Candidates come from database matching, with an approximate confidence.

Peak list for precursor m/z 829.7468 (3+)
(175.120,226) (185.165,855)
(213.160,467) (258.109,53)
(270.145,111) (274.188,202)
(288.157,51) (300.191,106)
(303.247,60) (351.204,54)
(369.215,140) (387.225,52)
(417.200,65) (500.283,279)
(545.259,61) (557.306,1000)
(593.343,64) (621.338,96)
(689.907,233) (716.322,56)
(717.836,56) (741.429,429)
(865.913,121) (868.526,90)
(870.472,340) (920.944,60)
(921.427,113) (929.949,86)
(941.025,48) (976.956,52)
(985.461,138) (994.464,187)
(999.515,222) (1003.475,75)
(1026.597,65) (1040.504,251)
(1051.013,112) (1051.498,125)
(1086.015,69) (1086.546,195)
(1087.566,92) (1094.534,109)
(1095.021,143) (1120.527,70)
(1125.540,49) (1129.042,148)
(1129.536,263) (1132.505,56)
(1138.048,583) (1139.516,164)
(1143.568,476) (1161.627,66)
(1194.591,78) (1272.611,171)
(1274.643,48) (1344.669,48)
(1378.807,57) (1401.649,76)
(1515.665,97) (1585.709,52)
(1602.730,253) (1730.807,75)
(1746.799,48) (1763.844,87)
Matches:
1. VLSSIEQKSNEEGSEEK(+56.03)GPEVR: good
Modified residues: propionylation on K17
Molecular formula: C103H171N29O42
Mass error: +2.0 ppm
Bond coverage: 18 of 21
Neutral mass: 2486.219 Da
Residues the ladder does not order: I5-E6, S9-N10, P19-E20
Marked peaks: 557.31 is y5, 185.17 is a2, 1138.05 is y20++, 1143.57 is y10, 213.16 is b2, 741.43 is y6, 870.47 is y7, 500.28 is y4, 1129.54 is y20-NH3++, 1602.73 is y14, 175.12 is y1, 999.52 is y8, 274.19 is y2, 1086.55 is y9, 994.46 is b18++, 1272.61 is y11, 1129.04 is y20-H2O++, 369.22 is b4-H2O, 985.46 is b18-H2O++, 865.91 is y15++, 921.43 is y16-NH3++, 1051.01 is y18++, 270.15 is internal LSS-H2O, 1094.53 is y19++, 300.19 is b3, 929.95 is y16++, 1194.59 is y21++, 1401.65 is y12, 1730.81 is y15, 1086.02 is y19-NH3++, 417.20 is internal SSIE, 920.94 is y16-H2O++, 258.11 is internal EQ, 1585.71 is y14-NH3, 387.23 is b4, 288.16 is internal LSS, 1125.54 is y10-H2O, 1746.80 is b16, 1344.67 is b12

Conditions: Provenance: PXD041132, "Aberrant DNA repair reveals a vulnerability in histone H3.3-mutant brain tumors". organism=Homo sapiens. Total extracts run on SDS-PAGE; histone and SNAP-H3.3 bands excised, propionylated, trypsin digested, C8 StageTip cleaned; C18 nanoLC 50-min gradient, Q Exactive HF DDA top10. Conditions of this sample: strain: U2OS; material: cells (histone gel bands from total extract). Digestion was done with trypsin. Fragmentation by HCD; spectra measured on Q Exactive HF.